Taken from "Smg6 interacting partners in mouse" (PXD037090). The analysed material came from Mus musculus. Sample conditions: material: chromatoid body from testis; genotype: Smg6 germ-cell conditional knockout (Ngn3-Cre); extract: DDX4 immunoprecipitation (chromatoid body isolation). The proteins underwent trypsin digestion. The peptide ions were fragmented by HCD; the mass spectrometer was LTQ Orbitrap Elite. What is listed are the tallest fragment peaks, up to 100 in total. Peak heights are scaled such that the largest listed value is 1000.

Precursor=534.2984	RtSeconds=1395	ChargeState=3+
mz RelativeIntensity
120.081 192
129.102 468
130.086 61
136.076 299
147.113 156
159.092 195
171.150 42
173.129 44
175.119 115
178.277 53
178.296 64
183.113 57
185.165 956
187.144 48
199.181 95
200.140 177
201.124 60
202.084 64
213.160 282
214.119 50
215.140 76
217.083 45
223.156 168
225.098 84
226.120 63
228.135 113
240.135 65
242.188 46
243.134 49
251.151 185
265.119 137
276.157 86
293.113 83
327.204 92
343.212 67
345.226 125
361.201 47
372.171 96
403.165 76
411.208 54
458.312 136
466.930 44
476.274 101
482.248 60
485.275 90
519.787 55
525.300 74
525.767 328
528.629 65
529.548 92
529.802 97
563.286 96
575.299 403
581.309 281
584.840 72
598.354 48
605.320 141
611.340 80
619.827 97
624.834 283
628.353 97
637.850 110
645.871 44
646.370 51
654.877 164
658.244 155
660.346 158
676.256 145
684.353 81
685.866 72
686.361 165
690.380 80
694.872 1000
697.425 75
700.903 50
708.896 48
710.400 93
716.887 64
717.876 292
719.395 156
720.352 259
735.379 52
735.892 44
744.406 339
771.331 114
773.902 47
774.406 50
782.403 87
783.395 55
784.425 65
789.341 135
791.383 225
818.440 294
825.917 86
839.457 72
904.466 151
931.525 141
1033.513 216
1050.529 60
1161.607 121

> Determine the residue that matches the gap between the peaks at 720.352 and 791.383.
Subtraction gives 71.031, which matches the residue mass of alanine (A) (71.037).

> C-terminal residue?
Lysine, i.e. K.

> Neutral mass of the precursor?
(m/z − 1.00728) × 3 = 1599.873 Da.

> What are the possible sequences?
LVNLKELADESLEK
Match probability: 99%

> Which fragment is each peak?
147.113 y1 | 276.157 y2 | 476.274 y4 | 605.320 y5 | 720.352 y6 | 791.383 y7 | 904.466 y8 | 1033.513 y9 | 1161.607 y10 | 581.309 y10^2 | 637.850 y11^2 | 694.872 y12^2 | 744.406 y13^2 | 213.160 b2 | 327.204 b3 | 697.425 b6 | 129.102 y1-18 | 130.086 y1-17 | 685.866 y12-18^2 | 686.361 y12-17^2 | 735.892 y13-17^2 | 185.165 a2 | 528.629 p-17^3 | 485.275 internal-NLKE

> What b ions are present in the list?
b2, b3 and b6.

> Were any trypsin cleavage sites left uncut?
Missed after K5; count 1.

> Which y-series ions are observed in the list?
y1, y2, y4, y5, y6, y7, y8, y9, y10, y11, y12 and y13.